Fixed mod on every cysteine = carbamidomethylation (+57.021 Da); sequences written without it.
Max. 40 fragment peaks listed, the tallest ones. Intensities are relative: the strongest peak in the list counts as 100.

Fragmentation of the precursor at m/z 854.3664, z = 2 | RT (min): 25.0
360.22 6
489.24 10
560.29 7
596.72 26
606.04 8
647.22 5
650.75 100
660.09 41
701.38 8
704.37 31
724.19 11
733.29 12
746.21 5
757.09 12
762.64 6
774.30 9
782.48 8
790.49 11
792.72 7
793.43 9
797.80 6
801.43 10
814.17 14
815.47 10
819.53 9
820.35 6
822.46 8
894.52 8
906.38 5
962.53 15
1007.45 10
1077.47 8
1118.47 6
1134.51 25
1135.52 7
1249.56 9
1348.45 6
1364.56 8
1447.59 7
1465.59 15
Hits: {"LETS(+27.99)DGDEEGSAEVNK": "80%", "LET(+27.99)SDGDEEGSAEVNK": "5%"}
Positional isomers that this scan does not fully resolve.
From protein: Transient receptor potential cation channel subfamily V member 2 (Trpv2, Q9WTR1)
Location: 12-27
Taxon: Mus musculus
Neutral mass: 1706.718 Da
Peaks accounted for (best match): 360.22 (y3), 489.24 (y4), 560.29 (y5), 647.22 (y6), 704.37 (y7), 733.29 (y14^2+), 746.21 (b7), 797.80 (y15^2+), 815.47 (y8-18), 962.53 (y9), 1077.47 (y10), 1134.51 (y11), 1135.52 (y11 13C), 1249.56 (y12), 1348.45 (b13), 1364.56 (y13), 1465.59 (y14)

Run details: Organisms in this study: Mus musculus and Rattus norvegicus. Sample conditions: material: brain membrane fraction; treatment: affinity purification with anti-NRX1-3; method: Orbitrap Elite, CID top10. Enzymatic digestion was performed using trypsin. Fragmented by CID. Fragment tolerance: 0.5 m/z.